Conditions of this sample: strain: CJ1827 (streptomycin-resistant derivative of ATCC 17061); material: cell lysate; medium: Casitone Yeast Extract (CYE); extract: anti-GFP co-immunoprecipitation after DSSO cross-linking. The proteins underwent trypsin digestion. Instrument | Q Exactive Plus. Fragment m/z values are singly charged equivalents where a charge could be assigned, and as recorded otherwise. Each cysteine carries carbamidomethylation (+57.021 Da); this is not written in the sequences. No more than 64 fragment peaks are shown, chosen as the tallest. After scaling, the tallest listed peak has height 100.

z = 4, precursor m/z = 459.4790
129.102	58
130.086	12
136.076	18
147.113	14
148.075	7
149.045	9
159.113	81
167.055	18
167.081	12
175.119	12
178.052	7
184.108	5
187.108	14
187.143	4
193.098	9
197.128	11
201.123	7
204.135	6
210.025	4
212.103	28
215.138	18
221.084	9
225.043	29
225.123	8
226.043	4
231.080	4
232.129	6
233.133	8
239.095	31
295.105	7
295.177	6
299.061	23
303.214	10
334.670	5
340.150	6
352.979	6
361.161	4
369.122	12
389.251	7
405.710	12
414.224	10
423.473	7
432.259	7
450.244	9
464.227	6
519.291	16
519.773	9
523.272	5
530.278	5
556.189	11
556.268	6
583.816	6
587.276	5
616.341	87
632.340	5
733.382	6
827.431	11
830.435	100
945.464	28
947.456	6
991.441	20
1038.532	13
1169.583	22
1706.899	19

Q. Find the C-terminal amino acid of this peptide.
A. That is arginine (R).

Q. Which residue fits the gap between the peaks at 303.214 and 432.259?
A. The peaks are 129.045 apart, matching glutamate (E) with residue mass 129.043.

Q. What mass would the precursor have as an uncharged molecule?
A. A neutral mass of 1833.887 Da follows from (m/z − 1.00728) × 4.

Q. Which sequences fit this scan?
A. M[Oxidation]M[Oxidation]NFIKPNPNPSEKR
Conf.: confident

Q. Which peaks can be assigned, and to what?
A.
y1 175.12
b2-CH4SO 231.08
y2 303.21
y7-NH3 2+ 405.71
y7 2+ 414.22
y3 432.26
y4 519.29
y9 2+ 519.77
b4 556.19
y10 2+ 583.82
y5 616.34
y7 827.43
b8-NH3 991.44
y9 1038.53

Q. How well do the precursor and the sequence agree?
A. Against the calculated m/z of 459.4789, the error is +0.2 ppm.

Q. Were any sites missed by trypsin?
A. missed=1; after K14.

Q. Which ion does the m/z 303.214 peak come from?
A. m/z 303.214 is identified as y2, representing the last 2 residues (KR), charge 1+.

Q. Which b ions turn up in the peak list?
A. b4.